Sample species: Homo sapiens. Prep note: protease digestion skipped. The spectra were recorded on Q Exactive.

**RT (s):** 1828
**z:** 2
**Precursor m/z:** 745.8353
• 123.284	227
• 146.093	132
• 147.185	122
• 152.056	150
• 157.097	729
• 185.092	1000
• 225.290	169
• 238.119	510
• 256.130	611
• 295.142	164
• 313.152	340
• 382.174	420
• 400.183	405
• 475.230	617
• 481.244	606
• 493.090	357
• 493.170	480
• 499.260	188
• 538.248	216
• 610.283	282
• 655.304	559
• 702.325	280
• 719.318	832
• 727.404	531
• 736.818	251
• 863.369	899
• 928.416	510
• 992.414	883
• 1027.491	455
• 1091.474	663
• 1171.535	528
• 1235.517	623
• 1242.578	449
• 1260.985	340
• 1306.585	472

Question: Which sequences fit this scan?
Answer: SPAGSVEGSPM[Oxidation]HGVY - very strong, 99%

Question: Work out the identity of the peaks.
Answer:
b2	185.092
y8	863.369
y9	992.414
y6	719.318
a2	157.097
y10	1091.474
y12	1235.517
y4	475.230
b3	256.130
b6-H2O	481.244
b14(2+)	655.304
y12-CH4SO	1171.535
b3-H2O	238.119
y9-CH4SO	928.416
y13	1306.585
y10-CH4SO	1027.491
y13-CH4SO	1242.578
b5-H2O	382.174
b5	400.183
b4	313.152
b7-H2O	610.283
y14(2+)	702.325
parent-H2O(2+)	736.818
internal PM[Oxidation]HGV	538.248
b6	499.260
b4-H2O	295.142